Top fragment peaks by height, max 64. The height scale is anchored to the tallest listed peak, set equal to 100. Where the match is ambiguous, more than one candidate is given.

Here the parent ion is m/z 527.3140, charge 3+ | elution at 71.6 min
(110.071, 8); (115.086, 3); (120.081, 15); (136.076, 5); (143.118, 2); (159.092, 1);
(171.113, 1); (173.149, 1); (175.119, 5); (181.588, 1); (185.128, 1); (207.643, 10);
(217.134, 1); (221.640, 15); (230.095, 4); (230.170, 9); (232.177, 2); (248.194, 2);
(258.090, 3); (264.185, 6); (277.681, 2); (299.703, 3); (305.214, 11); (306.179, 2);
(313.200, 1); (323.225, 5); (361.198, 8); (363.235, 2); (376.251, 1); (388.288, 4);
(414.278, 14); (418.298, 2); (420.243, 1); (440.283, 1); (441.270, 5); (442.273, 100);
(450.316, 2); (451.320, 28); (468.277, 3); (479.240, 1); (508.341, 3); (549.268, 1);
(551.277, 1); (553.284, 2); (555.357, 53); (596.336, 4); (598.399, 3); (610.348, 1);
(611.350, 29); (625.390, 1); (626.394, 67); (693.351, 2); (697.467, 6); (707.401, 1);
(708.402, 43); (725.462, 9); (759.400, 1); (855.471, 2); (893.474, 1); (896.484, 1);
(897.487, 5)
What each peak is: 442.273 is b1, 626.394 is b3, 555.357 is b2, 708.402 is y3, 611.350 is y2, 451.320 is y1, 221.640 is b1^2+, 120.081 is imm(F), 414.278 is a1, 305.214 is intact tag, 725.462 is b4, 110.071 is imm(H), 697.467 is a4, 230.095 is internal PC(cam)-28, 258.090 is internal PC(cam), 598.399 is a3, 306.179 is y2^2+, 363.235 is b4^2+, 855.471 is y4, 143.118 is internal AV-28, 185.128 is internal IA, 171.113 is internal AV
Leading candidate: (tmtpro)-HIAVFPC(cam)K(tmtpro)
Conf.: confident
Modified residues: a TMTpro tag on the N-terminus, carbamidomethylation on C7 and a TMTpro tag on K8 | Error: +0.0 ppm | Explained intensity: 79% | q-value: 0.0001 | Source protein: Eukaryotic translation initiation factor 5B (Eif5b, Q05D44) | Protein positions: 1082-1089 | Observed mass: 1578.920 Da | Stretches of unproven order: none

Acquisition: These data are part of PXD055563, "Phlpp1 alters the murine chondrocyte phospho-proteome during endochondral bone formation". The sample analysed here came from Mus musculus. Experimental condition: material: chondrocytes; extract: total protein (unenriched); fraction: 07. Enzyme: trypsin. Analysis was carried out on Orbitrap Fusion Lumos.